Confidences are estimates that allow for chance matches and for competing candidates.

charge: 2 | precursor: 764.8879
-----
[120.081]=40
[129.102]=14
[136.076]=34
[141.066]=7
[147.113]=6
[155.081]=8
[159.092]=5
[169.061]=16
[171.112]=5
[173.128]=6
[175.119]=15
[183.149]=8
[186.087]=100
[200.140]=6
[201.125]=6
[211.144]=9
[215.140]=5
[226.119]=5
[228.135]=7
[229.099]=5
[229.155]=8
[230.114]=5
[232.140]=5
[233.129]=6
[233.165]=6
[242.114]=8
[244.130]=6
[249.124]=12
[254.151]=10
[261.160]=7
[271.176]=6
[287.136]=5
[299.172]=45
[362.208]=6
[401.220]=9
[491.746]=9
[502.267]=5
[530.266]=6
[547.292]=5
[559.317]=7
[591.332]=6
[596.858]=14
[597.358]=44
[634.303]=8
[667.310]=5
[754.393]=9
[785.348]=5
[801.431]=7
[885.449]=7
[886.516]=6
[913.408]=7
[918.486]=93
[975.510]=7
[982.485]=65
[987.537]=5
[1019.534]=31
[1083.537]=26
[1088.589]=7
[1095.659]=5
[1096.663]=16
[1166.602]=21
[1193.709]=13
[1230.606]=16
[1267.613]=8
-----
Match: ANLFTPMYLM(ox)VGR [99%]
Monoisotopic mass: 1527.7578 Da
Mass error: +2.3 ppm
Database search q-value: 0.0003
Measured neutral mass: 1527.761 Da
Interpreted peaks: 120.081 (imm F); 136.076 (imm Y); 169.061 (b_2-NH3+); 175.119 (y_1+); 186.087 (b_2+); 200.140 (int. NL-CO); 228.135 (int. NL); 232.140 (y_2+); 233.165 (int. LF-CO); 249.124 (int. FT); 261.160 (int. LF); 271.176 (a_3+); 299.172 (b_3+); 362.208 (int. LFT); 491.746 (y_8++); 530.266 (b_5-NH3+); 547.292 (b_5+); 591.332 (y_5+); 754.393 (y_6+); 918.486 (y_8-CH4SO+); 982.485 (y_8+); 1019.534 (y_9-CH4SO+); 1083.537 (y_9+); 1166.602 (y_10-CH4SO+); 1230.606 (y_10+)

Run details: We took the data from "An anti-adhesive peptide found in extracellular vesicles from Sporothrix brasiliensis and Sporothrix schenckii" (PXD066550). The sample was prepared from Sporothrix sp. For digestion, trypsin was used. The spectra come from Orbitrap Exploris 480, and fragmentation was by HCD.